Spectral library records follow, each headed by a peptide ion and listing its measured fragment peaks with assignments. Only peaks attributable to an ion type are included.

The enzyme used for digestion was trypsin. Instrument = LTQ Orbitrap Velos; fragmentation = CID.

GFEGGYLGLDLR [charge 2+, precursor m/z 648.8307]
205.096 , 348 [b(2)+] / 288.202 , 2274 [y(2)+] / 334.139 , 667 [b(3)+] / 391.163 , 359 [b(4)+] / 403.229 , 3596 [y(3)+] /
448.182 , 473 [b(5)+] / 516.313 , 1533 [y(4)+] / 546.786 , 3157 [y(10)++] / 573.334 , 10000 [y(5)+] / 593.233 , 717 [b(6)-H2O+] /
611.245 , 2573 [b(6)+] / 686.418 , 4773 [y(6)+] / 696.335 , 477 [a(7)+] / 706.316 , 1282 [b(7)-H2O+] / 724.328 , 5479 [b(7)+] /
781.346 , 878 [b(8)+] / 849.483 , 1304 [y(7)+] / 876.420 , 553 [b(9)-H2O+] / 894.433 , 1591 [b(9)+] / 906.503 , 1307 [y(8)+] /
963.524 , 3765 [y(9)+] / 991.450 , 329 [b(10)-H2O+] / 1009.463 , 1282 [b(10)+] / 1122.547 , 426 [b(11)+]
Assignment confidence: secure

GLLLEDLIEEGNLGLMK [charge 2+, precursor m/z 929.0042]
391.236 , 1703 [y(3)+] / 448.257 , 4529 [y(4)+] / 561.341 , 2164 [y(5)+] / 675.386 , 3206 [y(6)+] / 732.406 , 8896 [y(7)+] /
736.422 , 1340 [b(7)-H2O+] / 754.433 , 4016 [b(7)+] / 787.410 , 1025 [y(14)++] / 849.508 , 887 [b(8)-H2O+] / 861.449 , 5801 [y(8)+] /
867.517 , 8809 [b(8)+] / 972.479 , 1123 [y(9)-H2O+] / 990.491 , 10000 [y(9)+] / 996.559 , 3965 [b(9)+] / 1103.572 , 3899 [y(10)+] /
1125.608 , 5522 [b(10)+] / 1182.625 , 1554 [b(11)+] / 1296.664 , 1595 [b(12)+] / 1331.684 , 1328 [y(12)+] / 1409.748 , 3916 [b(13)+] /
1460.737 , 1261 [y(13)+] / 1466.761 , 2225 [b(14)+] / 1579.849 , 2356 [b(15)+] / 1710.885 , 1405 [b(16)+]
Assignment confidence: secure